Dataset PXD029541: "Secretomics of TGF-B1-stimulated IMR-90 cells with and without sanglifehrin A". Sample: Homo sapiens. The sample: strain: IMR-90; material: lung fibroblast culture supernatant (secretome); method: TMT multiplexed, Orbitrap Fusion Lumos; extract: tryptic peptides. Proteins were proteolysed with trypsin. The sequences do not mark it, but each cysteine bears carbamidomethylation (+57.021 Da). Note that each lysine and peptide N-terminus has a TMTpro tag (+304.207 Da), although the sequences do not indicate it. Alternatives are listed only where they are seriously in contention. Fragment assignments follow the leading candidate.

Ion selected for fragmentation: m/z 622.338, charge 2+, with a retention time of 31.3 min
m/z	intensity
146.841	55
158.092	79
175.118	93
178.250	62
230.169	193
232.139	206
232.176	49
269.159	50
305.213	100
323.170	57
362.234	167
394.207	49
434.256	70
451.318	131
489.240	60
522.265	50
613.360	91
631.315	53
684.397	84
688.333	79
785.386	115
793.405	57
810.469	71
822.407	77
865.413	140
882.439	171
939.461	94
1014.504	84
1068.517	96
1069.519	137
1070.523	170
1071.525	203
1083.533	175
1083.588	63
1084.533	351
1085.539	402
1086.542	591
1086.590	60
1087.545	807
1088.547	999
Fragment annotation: 158.092 [y1-NH3+], 175.118 [y1+], 232.139 [y2+], 305.213 [intact tag], 323.170 [internal PPGA], 362.234 [b1+], 394.207 [internal PPGAA], 489.240 [y5+], 613.360 [b4+], 631.315 [y7+], 684.397 [b5+], 688.333 [y8+], 785.386 [y9+], 865.413 [y10-NH3+], 882.439 [y10+]
Candidates, best first:
* GPPGAAGAEGR - very strong
Modified residues: only the fixed ones
Theoretical neutral mass: 1242.6641 Da
Explained intensity: 23%
From protein: Collagen alpha-1(XI) chain (COL11A1, P12107)
Residues: 1363-1373
Protein's organism: Homo sapiens
Order not shown by the fragments: G7-E9